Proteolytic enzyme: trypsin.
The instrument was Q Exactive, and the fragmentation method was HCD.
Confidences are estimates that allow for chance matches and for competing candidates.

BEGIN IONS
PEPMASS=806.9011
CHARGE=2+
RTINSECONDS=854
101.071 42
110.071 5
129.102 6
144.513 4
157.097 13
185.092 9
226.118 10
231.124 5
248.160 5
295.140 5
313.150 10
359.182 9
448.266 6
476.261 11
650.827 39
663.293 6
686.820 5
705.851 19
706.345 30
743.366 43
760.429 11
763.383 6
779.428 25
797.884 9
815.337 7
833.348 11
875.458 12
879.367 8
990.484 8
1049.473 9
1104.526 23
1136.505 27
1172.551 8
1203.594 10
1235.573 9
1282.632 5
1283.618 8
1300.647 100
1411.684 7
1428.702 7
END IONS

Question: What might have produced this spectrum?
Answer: {"SPQPVNDDNIRETK": "very high, 99%"}

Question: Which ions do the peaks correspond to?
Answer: 101.07 is imm(Q); 129.10 is y1-H2O; 157.10 is a2; 185.09 is b2; 226.12 is internal PQ; 248.16 is y2; 295.14 is b3-H2O; 313.15 is b3; 650.83 is y11²⁺; 705.85 is y12-H2O²⁺; 706.35 is y12-NH3²⁺; 760.43 is y6; 763.38 is y13²⁺; 875.46 is y7; 990.48 is y8; 1104.53 is y9; 1203.59 is y10; 1282.63 is y11-H2O; 1283.62 is y11-NH3; 1300.65 is y11; 1411.68 is y12-NH3; 1428.70 is y12

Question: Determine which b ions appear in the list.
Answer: b2 and b3.

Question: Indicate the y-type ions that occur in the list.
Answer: y2, y6, y7, y8, y9, y10, y11, y12 and y13.